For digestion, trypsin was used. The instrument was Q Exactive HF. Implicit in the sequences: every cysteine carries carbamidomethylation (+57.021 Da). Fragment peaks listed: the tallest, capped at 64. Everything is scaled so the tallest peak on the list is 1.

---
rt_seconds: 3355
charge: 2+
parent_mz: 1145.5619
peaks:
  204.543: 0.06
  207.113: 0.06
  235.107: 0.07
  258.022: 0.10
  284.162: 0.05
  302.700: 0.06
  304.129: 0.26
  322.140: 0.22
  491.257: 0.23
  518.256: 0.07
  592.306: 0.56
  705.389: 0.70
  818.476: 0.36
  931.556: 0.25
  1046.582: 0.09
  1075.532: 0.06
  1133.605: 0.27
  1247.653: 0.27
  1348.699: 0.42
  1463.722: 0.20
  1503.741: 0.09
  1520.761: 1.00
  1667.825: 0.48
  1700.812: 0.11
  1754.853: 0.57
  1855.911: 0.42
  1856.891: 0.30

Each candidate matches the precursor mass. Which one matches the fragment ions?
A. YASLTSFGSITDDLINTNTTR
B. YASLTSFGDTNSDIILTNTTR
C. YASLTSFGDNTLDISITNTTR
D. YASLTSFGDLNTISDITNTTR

The peptide is YASLTSFGDTNSDIILTNTTR (B).

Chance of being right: 99%
Assigned peaks: y14 at 1520.761, y6 at 705.389, y16 at 1754.853, y5 at 592.306, y15 at 1667.825, y17 at 1855.911, y12 at 1348.699, y7 at 818.476, y11 at 1247.653, y10 at 1133.605, b3-18 at 304.129, y8 at 931.556, y4 at 491.257, b3 at 322.140, y13 at 1463.722, y14-17 at 1503.741, y9 at 1046.582, b5-18 at 518.256, b2 at 235.107, a2 at 207.113